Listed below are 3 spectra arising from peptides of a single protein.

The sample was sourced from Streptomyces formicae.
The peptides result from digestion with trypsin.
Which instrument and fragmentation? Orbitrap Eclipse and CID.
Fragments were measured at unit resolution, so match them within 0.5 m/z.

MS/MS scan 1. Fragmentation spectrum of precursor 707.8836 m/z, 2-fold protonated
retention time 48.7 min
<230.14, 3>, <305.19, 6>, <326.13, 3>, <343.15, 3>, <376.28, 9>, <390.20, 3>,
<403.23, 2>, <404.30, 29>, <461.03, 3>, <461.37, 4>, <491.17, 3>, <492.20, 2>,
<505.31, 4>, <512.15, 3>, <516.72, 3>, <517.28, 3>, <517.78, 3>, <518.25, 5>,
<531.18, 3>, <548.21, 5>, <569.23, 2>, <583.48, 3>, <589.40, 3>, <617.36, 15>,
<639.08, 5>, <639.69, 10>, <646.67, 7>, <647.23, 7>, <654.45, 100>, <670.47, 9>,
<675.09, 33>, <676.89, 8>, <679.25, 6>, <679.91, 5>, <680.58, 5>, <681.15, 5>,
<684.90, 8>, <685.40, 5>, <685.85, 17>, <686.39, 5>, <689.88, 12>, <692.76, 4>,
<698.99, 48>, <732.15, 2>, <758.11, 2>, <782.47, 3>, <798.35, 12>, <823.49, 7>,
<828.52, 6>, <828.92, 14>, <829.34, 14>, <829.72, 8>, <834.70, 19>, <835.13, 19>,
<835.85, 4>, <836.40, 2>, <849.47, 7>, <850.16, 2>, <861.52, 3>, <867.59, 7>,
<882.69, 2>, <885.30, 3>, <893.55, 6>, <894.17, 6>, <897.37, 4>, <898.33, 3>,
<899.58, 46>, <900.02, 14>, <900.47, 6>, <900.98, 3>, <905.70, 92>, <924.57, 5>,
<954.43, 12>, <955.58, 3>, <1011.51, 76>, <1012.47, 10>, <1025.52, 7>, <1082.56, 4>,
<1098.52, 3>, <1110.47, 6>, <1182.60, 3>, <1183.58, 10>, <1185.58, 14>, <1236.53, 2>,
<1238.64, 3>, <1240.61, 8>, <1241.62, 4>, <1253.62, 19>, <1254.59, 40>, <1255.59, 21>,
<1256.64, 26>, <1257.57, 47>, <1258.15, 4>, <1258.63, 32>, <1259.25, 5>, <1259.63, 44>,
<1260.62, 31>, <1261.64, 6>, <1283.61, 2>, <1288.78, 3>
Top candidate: [TMTpro]-VGGVSYGTGTGR (0.99)
Peak labels:
m/z 390.20: y4
m/z 491.17: y5
m/z 548.21: y6
m/z 798.35: y8
m/z 897.37: y9
m/z 954.43: y10
m/z 1011.51: y11
m/z 404.30: b1
m/z 461.37: b2
m/z 518.25: b3
m/z 617.36: b4
m/z 867.59: b6
m/z 924.57: b7
m/z 1025.52: b8
m/z 1082.56: b9
m/z 1183.58: b10
m/z 1240.61: b11
m/z 686.39: b5-H2O
m/z 849.47: b6-H2O
m/z 376.28: a1
m/z 589.40: a4
m/z 698.99: parent-H2O^2+
m/z 898.33: y9 iso1
m/z 955.58: y10 iso1
m/z 1012.47: y11 iso1
m/z 1241.62: b11 iso1

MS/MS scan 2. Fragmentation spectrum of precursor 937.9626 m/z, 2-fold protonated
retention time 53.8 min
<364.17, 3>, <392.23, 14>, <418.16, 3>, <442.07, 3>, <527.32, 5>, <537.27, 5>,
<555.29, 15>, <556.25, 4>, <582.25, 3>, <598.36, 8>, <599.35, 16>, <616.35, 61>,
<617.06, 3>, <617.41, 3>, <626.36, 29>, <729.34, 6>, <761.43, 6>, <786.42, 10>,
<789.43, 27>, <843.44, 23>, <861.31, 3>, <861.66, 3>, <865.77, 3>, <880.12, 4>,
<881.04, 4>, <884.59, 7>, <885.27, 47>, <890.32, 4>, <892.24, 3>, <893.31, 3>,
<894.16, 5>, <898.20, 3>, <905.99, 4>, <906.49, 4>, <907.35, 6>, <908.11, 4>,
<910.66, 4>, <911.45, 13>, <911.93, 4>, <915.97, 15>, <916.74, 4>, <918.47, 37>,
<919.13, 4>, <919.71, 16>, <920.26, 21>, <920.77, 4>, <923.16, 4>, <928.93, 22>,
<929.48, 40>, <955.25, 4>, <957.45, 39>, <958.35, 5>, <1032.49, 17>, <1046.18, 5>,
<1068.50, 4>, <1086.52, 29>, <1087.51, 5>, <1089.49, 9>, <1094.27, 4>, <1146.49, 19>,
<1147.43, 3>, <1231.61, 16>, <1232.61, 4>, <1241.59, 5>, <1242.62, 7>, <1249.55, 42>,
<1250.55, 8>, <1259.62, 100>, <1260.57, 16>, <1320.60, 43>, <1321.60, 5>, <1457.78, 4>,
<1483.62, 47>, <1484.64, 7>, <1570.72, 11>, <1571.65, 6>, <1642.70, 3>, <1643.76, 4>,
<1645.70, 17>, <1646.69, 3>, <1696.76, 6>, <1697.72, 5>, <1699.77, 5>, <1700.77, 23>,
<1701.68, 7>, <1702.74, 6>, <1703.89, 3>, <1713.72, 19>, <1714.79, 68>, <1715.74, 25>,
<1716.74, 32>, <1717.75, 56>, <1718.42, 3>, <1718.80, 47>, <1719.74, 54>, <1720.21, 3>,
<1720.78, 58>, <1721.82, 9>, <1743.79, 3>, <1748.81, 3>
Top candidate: [TMTpro]-SYAYENGGLPTNER (0.99)
Peak labels:
m/z 418.16: y3
m/z 616.35: y5
m/z 729.34: y6
m/z 786.42: y7
m/z 843.44: y8
m/z 957.45: y9
m/z 1086.52: y10
m/z 1249.55: y11
m/z 1320.60: y12
m/z 1483.62: y13
m/z 392.23: b1
m/z 555.29: b2
m/z 626.36: b3
m/z 789.43: b4
m/z 918.47: b5
m/z 1032.49: b6
m/z 1089.49: b7
m/z 1146.49: b8
m/z 1259.62: b9
m/z 1457.78: b11
m/z 1700.77: b13
m/z 599.35: y5-NH3
m/z 1068.50: y10-H2O
m/z 537.27: b2-H2O
m/z 1241.59: b9-H2O
m/z 1242.62: b9-NH3
m/z 364.17: a1
m/z 527.32: a2
m/z 761.43: a4
m/z 1231.61: y11-H2O or a9
m/z 928.93: parent-H2O^2+
m/z 556.25: b2 iso1
m/z 958.35: y9 iso1
m/z 1087.51: y10 iso1
m/z 1147.43: b8 iso1
m/z 1250.55: y11 iso1
m/z 1260.57: b9 iso1
m/z 1321.60: y12 iso1
m/z 1484.64: y13 iso1
m/z 1701.68: b13 iso1

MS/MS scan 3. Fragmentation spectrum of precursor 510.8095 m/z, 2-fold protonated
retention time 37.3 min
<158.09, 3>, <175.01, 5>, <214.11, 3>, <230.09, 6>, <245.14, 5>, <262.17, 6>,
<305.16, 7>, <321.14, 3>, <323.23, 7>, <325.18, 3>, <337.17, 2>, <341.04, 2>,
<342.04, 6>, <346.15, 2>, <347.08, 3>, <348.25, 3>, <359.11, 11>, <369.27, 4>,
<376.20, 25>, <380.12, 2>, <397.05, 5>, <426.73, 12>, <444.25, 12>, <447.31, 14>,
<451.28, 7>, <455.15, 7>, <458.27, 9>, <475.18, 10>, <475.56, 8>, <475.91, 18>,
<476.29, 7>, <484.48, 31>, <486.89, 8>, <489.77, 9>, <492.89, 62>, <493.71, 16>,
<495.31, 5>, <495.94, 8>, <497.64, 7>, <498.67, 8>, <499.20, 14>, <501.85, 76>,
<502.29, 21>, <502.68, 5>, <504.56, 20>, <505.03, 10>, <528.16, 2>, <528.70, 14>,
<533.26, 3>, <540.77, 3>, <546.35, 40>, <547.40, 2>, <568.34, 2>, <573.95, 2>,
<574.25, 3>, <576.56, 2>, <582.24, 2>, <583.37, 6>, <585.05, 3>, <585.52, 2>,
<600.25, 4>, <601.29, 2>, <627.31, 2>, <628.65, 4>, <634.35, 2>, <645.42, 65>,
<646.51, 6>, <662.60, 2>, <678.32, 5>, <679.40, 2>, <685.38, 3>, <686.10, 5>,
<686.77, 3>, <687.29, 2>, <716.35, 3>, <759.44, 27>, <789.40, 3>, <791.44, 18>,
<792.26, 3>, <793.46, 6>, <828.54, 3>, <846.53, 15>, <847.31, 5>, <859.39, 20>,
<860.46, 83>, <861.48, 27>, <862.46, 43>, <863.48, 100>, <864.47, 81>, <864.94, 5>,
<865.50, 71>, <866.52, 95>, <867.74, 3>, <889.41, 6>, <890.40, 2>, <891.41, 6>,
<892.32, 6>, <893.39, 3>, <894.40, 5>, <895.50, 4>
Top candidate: [TMTpro]-AAVVNSR (0.99)
Peak labels:
m/z 262.17: y2
m/z 475.18: y4
m/z 574.25: y5
m/z 447.31: b2
m/z 546.35: b3
m/z 759.44: b5
m/z 846.53: b6
m/z 158.09: y1-NH3
m/z 245.14: y2-NH3
m/z 359.11: y3-NH3
m/z 458.27: y4-NH3
m/z 828.54: b6-H2O
m/z 348.25: a1
m/z 376.20: y3 or b1
m/z 645.42: y6 or b4
m/z 501.85: parent-H2O^2+
m/z 547.40: b3 iso1

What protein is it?
Ribonuclease 3 (rnc, A0A291QGE3).

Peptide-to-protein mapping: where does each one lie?
SYAYENGGLPTNER (49-62), AAVVNSR (96-102), VGGVSYGTGTGR (216-227).

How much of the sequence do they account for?
The coverage comes to 33 of 273 residues, or 12%.